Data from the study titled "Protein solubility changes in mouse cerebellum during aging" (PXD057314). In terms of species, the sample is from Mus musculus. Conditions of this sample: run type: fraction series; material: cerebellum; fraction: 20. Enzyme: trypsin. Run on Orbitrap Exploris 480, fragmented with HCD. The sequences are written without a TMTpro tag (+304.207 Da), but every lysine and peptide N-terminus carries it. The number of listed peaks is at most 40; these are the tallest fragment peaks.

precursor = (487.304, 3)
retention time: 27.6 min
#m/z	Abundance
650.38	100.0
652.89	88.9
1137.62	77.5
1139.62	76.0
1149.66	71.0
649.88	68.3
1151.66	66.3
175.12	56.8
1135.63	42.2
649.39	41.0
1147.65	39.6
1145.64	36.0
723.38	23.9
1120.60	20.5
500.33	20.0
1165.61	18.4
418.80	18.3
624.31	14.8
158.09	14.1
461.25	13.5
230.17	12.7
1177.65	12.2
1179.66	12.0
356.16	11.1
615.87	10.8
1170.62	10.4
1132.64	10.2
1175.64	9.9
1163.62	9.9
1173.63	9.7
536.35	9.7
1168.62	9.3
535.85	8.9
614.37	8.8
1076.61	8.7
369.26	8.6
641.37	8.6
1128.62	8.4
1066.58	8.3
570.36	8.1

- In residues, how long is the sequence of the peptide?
  It contains 7 residues.

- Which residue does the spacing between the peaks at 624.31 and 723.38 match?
  Gap of 99.07 observed, consistent with residue mass 99.07 for valine (V).

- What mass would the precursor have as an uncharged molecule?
  1458.890 Da, from (m/z − 1.00728) × 3.

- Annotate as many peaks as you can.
  175.12 (y1); 461.25 (y4); 624.31 (y5); 723.38 (y6); 369.26 (b1(2+)); 418.80 (b2(2+)); 500.33 (b3(2+)); 535.85 (b4(2+)); 158.09 (y1-17); 570.36 (b5-18(2+)); 536.35 (b4(2+)+i)

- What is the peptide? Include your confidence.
  KVYASQR (almost certain, 99%)

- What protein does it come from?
  Large ribosomal subunit protein uL4 (Rpl4, Q9D8E6), residues 182 to 188.

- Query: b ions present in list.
  b1, b2, b3 and b4.

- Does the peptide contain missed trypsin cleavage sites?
  Cleavage did not occur after K1; the total is 1.